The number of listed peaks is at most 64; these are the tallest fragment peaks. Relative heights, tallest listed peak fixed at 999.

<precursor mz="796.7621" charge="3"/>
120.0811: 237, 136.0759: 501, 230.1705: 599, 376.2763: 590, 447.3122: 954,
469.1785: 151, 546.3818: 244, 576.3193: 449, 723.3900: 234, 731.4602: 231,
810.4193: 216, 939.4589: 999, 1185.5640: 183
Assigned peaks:
ion	m/z
y_1	376.2763
y_2	447.3122
y_3	546.3818
y_5	731.4602
b_4	576.3193
b_5	723.3900
b_6	810.4193
b_7	939.4589
b_9-H2O	1185.5640
imm(F)	120.0811
imm(Y)	136.0759
cleaved tag	230.1705
Best candidate: [TMT6plex]-GTSTFSEYTVINQNAVAK[TMT6plex]
Probability: 0.90
Calculated monoisotopic mass: 2387.2738 Da
Error: -3.9 ppm
Matched intensity: 97%
Bond coverage: 8 of 17
Protein match: Alcohol dehydrogenase 8a (adh8a, Q6P0S5)
Protein's organism: Danio rerio
Measured neutral mass: 2387.264 Da
Residues the ladder does not order: G1-T4, Y8-Q13, N14-A15

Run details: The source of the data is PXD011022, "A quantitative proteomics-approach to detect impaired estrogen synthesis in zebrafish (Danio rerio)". The sample originates from Danio rerio. The sample: material: liver; time: 21 days exposure. The peptides result from digestion with trypsin. For these measurements the instrument was Q Exactive.